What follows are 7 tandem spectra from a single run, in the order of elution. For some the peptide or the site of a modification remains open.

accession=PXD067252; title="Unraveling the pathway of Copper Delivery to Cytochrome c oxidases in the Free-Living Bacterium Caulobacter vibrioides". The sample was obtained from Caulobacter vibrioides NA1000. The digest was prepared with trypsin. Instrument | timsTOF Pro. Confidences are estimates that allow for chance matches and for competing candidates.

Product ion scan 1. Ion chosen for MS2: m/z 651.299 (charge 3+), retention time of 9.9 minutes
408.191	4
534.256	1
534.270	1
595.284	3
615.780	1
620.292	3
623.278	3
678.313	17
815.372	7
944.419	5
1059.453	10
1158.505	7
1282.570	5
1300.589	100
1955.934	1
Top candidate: none found
Measured neutral mass: 1950.875 Da

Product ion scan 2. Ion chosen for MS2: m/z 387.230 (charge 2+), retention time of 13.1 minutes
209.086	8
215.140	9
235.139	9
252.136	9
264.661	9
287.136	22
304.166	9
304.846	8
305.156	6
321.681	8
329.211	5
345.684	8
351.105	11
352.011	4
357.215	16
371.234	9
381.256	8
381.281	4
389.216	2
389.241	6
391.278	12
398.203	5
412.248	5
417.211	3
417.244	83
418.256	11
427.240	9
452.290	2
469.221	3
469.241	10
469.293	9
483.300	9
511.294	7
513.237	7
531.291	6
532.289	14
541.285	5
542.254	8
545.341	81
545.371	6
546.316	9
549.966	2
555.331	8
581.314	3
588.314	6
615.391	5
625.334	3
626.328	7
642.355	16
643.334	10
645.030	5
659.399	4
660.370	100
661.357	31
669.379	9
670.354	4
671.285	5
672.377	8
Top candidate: unassigned
Measured neutral mass: 772.445 Da

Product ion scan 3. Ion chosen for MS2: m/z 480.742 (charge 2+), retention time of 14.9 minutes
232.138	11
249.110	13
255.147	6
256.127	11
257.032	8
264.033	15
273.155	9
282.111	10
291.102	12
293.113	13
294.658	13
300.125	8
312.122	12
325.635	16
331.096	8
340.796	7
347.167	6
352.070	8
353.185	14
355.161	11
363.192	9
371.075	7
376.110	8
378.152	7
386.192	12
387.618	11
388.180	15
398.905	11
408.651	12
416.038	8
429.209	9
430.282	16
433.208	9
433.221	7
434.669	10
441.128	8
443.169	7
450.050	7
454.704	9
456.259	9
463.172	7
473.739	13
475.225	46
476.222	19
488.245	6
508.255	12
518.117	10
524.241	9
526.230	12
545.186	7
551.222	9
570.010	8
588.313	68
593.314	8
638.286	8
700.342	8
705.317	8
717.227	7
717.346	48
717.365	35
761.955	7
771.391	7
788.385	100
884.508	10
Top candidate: none found
Measured neutral mass: 959.469 Da

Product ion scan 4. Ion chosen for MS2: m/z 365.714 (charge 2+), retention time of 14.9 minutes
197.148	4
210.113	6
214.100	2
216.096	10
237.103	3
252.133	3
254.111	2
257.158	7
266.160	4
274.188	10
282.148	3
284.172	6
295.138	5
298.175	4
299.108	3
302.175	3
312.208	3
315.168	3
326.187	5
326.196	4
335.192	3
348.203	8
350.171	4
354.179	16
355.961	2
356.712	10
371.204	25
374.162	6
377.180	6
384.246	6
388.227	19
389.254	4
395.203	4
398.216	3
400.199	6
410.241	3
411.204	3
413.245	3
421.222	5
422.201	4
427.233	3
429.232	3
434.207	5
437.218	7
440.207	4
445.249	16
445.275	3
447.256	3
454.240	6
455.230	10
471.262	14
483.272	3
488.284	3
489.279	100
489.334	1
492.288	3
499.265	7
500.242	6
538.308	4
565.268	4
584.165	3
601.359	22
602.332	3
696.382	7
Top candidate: unidentified
Measured neutral mass: 729.413 Da

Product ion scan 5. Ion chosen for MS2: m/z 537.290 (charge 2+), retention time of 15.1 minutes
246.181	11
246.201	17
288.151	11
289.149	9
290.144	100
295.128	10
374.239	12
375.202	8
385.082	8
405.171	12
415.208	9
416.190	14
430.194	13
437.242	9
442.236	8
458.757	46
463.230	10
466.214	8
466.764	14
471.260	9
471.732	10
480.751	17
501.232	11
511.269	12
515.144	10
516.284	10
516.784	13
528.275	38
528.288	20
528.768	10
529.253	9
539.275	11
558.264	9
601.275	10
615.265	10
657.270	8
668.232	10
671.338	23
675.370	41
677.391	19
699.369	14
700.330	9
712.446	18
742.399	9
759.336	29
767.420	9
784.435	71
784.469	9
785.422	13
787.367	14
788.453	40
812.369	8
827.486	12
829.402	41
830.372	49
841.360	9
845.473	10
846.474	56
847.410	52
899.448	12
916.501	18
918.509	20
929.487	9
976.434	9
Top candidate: LLAGTGRDDR (likely)
Measured neutral mass: 1072.565 Da
Annotated peaks: y2+ (290.144), y3+ (405.171), y9++ (480.751), precursor-H2O++ (528.288), precursor-NH3++ (528.768), y5-NH3+ (601.275), y7-NH3+ (759.336), b8+ (784.435), y8-H2O+ (829.402), y8-NH3+ (830.372), y8+ (847.410), b9+ (899.448)

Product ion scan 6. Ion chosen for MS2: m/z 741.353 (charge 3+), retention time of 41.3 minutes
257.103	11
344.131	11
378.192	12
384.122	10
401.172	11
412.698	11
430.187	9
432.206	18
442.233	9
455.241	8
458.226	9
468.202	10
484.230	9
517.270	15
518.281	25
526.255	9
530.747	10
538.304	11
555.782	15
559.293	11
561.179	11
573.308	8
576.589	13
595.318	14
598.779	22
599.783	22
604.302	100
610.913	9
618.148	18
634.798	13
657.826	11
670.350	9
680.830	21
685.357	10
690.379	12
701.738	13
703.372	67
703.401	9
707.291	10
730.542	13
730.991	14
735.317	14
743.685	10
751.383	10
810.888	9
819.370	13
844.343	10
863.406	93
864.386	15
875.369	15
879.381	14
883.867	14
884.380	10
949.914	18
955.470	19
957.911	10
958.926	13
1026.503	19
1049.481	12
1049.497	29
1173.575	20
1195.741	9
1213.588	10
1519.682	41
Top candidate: no peptide assigned
Measured neutral mass: 2221.037 Da
Seems to contain ions of: KDPTVENGLAFWC[Carbamidomethyl]VSDNLR, 3+, precursor 741.03. Ions: b4+ (442.233), y4+ (517.270), y5+ (604.302), y6+ (703.372), y7+ (863.406), y8+ (1049.481)

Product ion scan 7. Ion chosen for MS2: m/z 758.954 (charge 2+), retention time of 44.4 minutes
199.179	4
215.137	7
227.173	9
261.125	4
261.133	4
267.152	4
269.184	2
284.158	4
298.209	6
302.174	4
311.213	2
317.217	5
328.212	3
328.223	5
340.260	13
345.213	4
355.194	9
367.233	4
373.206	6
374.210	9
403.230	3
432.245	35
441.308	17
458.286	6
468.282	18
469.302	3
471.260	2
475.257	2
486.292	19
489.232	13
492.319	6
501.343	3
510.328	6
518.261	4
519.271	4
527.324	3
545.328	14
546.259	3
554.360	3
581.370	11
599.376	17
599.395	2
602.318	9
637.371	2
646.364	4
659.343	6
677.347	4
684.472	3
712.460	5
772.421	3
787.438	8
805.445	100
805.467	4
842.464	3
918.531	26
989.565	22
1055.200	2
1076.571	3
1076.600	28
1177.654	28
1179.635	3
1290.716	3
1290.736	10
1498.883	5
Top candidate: no peptide assigned
Measured neutral mass: 1515.893 Da
Seems to contain ions of: ILITSALPYINGIK, 2+, precursor 758.46. Ions: y3+ (317.217), b3+ (340.260), b4+ (441.308), b6+ (599.376), b7+ (712.460)